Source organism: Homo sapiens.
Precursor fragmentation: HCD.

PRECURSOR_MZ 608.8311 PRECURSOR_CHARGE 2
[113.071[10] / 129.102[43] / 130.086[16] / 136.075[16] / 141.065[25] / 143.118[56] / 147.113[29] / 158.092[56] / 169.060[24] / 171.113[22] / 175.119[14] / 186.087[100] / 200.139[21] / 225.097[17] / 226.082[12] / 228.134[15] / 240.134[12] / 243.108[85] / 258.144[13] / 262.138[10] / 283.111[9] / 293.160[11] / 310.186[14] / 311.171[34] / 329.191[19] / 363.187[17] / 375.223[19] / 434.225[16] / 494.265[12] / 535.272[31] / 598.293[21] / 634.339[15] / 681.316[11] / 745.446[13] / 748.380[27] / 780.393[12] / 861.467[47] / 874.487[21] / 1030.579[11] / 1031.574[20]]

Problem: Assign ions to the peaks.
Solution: {"147.113": "y1 +K", "262.138": "y2 +D", "363.187": "y3 +T", "434.225": "y4 +A", "535.272": "y5 +T", "634.339": "y6 +V", "748.380": "y7 +N", "861.467": "y8 +L", "1031.574": "y10 +GI", "186.087": "b2 +AN", "243.108": "b3 +G", "129.102": "y1-H2O", "130.086": "y1-NH3", "169.060": "b2-NH3", "225.097": "b3-H2O", "226.082": "b3-NH3", "158.092": "a2", "143.118": "int GI-CO", "171.113": "int GI", "200.139": "int LN-CO", "228.134": "int LN"}

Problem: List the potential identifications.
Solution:
* ANGILNVTATDK (0.99)

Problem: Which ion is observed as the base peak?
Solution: The peak at m/z 186.087 comes from b2, that is, the first 2 residues (AN), charge 1+.

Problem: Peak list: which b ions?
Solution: b2 and b3.

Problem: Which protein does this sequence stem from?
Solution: Heat shock 70 kDa protein 1-like (HSPA1L, P34931), residues 484 to 495 (not unique: other genes encoding it, 2).

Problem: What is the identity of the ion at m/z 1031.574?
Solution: The ion y10 accounts for m/z 1031.574: the last 10 residues (GILNVTATDK), charge 1+.